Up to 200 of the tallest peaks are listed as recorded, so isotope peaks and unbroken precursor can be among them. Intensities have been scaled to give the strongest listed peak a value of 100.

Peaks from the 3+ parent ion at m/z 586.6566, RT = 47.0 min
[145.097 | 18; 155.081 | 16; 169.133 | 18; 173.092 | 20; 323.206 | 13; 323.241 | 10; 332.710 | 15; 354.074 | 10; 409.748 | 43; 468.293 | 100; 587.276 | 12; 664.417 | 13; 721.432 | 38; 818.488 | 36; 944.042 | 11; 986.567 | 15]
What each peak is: a2 145.097, b2-H2O 155.081, b2 173.092, y6 2+ 332.710, y8 2+ 409.748, y4 468.293, y6 664.417, y7 721.432, y8 818.488, y10 986.567
Suggested sequence: ATSSPAGSIPAPGPVPPVR [0.90]
Precursor error: +0.4 ppm
Backbone bonds with an ion: 6 of 18
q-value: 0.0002
Protein match: Basement membrane-specific heparan sulfate proteoglycan core protein (HSPG2, A0A8C0RAX9)
Location: 2182-2200
Neutral mass: 1756.948 Da
Order not fixed by the main ion series: A1-T2, S3-I9, P10-A11, P14-V15, P16-R19

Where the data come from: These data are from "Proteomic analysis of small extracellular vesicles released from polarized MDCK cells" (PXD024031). This sample is of Canis lupus familiaris origin. Enzymatic digestion was performed using trypsin. Mass spectrometer used: Q Exactive.